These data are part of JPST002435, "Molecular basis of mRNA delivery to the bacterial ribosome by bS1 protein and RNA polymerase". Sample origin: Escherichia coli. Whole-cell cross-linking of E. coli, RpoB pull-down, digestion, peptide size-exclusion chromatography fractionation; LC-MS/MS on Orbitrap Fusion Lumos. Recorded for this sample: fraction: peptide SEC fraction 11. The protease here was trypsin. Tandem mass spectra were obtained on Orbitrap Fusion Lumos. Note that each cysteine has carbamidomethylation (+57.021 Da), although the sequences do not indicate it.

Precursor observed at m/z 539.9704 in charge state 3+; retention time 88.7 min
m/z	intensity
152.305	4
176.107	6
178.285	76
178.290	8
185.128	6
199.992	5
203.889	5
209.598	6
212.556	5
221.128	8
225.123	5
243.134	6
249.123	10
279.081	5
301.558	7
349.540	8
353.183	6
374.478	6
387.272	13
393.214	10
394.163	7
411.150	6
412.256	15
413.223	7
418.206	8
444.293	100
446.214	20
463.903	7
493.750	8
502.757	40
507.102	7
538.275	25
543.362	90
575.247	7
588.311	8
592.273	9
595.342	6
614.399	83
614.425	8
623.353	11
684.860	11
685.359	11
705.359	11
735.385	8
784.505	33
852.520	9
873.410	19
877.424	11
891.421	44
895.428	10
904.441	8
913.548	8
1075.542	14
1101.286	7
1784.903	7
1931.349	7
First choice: QQSFTIEGLAVGVIR 0.99
Monoisotopic mass: 1616.8886 Da
Mass error: +0.5 ppm
Bonds covered: 8 of 14
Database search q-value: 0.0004
Protein: LexA repressor (lexA, P0A7C4)
Location: 183-197
Taxon: Escherichia coli
Neutral mass: 1616.889 Da
Order taken from the database: Q1-T5, V13-R15
Labelled peaks:
185.13 int. LA
221.13 int. FT-CO
225.12 int. IE-H2O
243.13 int. IE
249.12 int. FT
387.27 y3
444.29 y4
543.36 y5
575.25 b5-NH3
592.27 b5
614.40 y6
705.36 b6
784.51 y8
873.41 b8-H2O
891.42 b8
913.55 y9
1075.54 b10